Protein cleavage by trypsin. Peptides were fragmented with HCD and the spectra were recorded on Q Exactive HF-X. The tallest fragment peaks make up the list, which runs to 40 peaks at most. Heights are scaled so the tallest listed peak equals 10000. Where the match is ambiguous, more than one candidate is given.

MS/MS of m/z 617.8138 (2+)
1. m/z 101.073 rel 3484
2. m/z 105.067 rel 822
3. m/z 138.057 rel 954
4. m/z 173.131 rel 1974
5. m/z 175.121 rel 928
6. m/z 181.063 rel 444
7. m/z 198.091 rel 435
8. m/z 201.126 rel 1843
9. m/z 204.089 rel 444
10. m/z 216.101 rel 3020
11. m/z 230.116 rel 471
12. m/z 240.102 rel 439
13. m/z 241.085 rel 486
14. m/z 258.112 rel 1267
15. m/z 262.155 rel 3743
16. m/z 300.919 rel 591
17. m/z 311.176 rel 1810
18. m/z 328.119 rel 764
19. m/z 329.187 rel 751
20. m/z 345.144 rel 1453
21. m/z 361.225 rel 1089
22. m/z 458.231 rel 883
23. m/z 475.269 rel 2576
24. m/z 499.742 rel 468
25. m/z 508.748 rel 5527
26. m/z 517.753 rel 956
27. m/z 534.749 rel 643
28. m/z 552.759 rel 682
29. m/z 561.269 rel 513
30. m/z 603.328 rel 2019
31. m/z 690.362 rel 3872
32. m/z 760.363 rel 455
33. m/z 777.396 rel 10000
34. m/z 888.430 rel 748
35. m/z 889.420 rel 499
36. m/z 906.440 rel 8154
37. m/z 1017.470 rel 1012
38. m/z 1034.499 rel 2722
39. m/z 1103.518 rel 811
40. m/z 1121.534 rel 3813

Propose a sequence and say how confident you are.
#1 ISQESSQNVSR (99%)

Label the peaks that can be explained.
Imm-Q (101.073), a2 (173.131), y1 (175.121), internal SQ-H2O (198.091), b2 (201.126), internal SQ (216.101), internal QE-CO (230.116), internal QE-H2O (240.102), internal QE (258.112), y2 (262.155), b3-H2O (311.176), b3 (329.187), internal SQE (345.144), y3 (361.225), b4 (458.231), y4 (475.269), y9-H2O^2+ (508.748), y9^2+ (517.753), y10-NH3^2+ (552.759), y10^2+ (561.269), y5 (603.328), y6 (690.362), y7-NH3 (760.363), y7 (777.396), y8-H2O (888.430), y8-NH3 (889.420), y8 (906.440), y9-NH3 (1017.470), y9 (1034.499), y10-H2O (1103.518), y10 (1121.534)

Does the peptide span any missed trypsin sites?
Missed sites: 0.

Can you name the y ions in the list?
y1, y2, y3, y4, y5, y6, y7, y8, y9 and y10.

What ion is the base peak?
mz=777.396; ion=y7; description=the last 7 residues (SSQNVSR), charge 1+

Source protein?
Serine protease (CKN69_02795, A0A2R8A4C0, Carnobacterium divergens), residues 33 to 43.